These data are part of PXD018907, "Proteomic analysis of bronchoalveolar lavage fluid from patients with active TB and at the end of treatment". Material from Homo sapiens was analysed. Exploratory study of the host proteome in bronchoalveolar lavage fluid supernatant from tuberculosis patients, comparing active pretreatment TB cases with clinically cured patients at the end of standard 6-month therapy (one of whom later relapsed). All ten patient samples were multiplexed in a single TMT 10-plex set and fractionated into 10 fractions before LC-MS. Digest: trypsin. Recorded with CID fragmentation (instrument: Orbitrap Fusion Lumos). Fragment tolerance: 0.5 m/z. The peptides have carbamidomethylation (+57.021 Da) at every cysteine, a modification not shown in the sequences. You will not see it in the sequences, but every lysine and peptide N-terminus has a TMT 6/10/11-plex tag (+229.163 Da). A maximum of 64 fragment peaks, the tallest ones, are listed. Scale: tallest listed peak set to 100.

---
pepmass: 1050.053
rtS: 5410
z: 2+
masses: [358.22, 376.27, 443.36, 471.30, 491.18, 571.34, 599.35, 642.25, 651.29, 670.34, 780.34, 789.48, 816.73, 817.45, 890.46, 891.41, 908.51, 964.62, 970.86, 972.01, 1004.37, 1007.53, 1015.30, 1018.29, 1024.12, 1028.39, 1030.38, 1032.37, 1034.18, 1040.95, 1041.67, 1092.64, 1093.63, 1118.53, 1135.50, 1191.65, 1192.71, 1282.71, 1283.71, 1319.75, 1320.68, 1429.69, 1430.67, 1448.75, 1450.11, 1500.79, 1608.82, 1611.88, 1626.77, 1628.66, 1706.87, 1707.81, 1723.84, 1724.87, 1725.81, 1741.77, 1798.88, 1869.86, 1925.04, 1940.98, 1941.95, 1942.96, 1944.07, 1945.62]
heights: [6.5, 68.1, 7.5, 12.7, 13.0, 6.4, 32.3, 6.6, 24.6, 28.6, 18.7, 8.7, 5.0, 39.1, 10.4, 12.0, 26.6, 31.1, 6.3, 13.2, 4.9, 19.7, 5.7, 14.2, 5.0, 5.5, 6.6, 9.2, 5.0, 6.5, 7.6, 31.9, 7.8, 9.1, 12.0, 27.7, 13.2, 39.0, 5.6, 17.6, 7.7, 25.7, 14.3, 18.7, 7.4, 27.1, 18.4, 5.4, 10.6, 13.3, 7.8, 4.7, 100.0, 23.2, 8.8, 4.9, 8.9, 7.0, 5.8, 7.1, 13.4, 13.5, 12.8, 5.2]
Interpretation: AGLQAFFQVQECN(deam)K
Certainty: high
Modified residues: deamidation on N13
Formula: C88[13C]8H149N21[15N]2O27S
Backbone bonds with an ion: 13 of 13
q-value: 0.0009
Source protein: Ceruloplasmin (CP, P00450)
Residues: 346-359
Protein's organism: Homo sapiens
Peak identities: 376.27 = y1 | 443.36 = a3 | 471.30 = b3 | 491.18 = y2 | 571.34 = a4 | 599.35 = b4 | 651.29 = y3 | 670.34 = b5 | 780.34 = y4 | 789.48 = a6 | 817.45 = b6 | 890.46 = y5-H2O | 891.41 = y5-NH3 | 908.51 = y5 | 964.62 = b7 | 1007.53 = y6 | 1040.95 = p-H2O++ | 1092.64 = b8 | 1093.63 = b8 isotope | 1118.53 = y7-NH3 | 1135.50 = y7 | 1191.65 = b9 | 1192.71 = b9 isotope | 1282.71 = y8 | 1283.71 = y8 isotope | 1319.75 = b10 | 1320.68 = b10 isotope | 1429.69 = y9 | 1430.67 = y9 isotope | 1448.75 = b11 | 1500.79 = y10 | 1608.82 = b12 | 1611.88 = y11-NH3 | 1628.66 = y11 | 1706.87 = b13-NH3 | 1707.81 = b13-NH3 isotope | 1723.84 = b13 | 1741.77 = y12 | 1798.88 = y13